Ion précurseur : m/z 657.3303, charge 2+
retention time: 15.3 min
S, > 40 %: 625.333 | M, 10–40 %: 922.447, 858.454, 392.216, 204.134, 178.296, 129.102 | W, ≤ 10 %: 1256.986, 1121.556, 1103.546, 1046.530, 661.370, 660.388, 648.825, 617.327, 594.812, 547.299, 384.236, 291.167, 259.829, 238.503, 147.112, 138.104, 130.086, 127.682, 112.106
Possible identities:
- RNIYLM[Oxidation]DTSGK	high
Molecular formula: C55H92N16O19S
Theoretical neutral mass: 1312.6445 Da
Mass error: +1.1 ppm
Matched intensity: 80%
Backbone bonds with an ion: 7 of 10
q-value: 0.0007
Neutral mass: 1312.646 Da
Residues the ladder does not order: R1-I3, M6-D7
Assigned peaks: 147.112 is y1 | 204.134 is y2 | 291.167 is y3 | 392.216 is y4 | 384.236 is b3 | 547.299 is b4 | 660.388 is b5 | 922.447 is b7 | 129.102 is y1-H2O | 130.086 is y1-NH3 | 858.454 is b7-CH4SO | 1046.530 is b9-CH4SO | 1103.546 is b10-CH4SO | 625.333 is prec-CH4SO++

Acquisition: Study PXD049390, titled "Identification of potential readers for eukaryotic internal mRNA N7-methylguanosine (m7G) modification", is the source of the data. Biological source: Homo sapiens. Sample details: strain: HepG2; material: cell lysate; extract: biotinylated RNA probe streptavidin pull-down; fraction: gel band 04. The enzyme used for digestion was trypsin. Instrument | Orbitrap Fusion Lumos.